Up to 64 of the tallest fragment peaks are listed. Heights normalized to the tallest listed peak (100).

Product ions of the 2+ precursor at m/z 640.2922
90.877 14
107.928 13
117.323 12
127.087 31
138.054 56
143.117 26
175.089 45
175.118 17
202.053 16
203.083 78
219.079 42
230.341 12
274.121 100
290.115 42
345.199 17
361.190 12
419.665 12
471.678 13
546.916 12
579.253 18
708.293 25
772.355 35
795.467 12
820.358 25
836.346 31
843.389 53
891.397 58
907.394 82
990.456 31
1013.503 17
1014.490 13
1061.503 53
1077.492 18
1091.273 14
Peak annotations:
| m/z | ion |
|---|---|
| 175.118 | y1 |
| 579.253 | y4 |
| 708.293 | y5 |
| 836.346 | y6 |
| 907.394 | y7 |
| 1077.492 | y9 |
| 203.083 | b2 |
| 274.121 | b3 |
| 772.355 | y6-CH4SO |
| 843.389 | y7-CH4SO |
| 175.089 | a2 |
Best match: AMAVAQEQEM(ox)R - 50%; alternatively AM(ox)AVAQEQEMR - 45%
The peaks do not settle the modification site.
Protein match: Flotillin-like protein FloA (floA, A0ABM5LZ58); Position in protein: 256-266; Species: Bacillus atrophaeus; Precursor neutral mass: 1278.570 Da

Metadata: The sample originates from Bacillus atrophaeus ATCC 9372. Experimental condition: strain: ATCC 9372; material: spores; extract: SDS-PAGE single band, trypsin digest. The enzyme used for digestion was trypsin. Acquired on Q Exactive HF.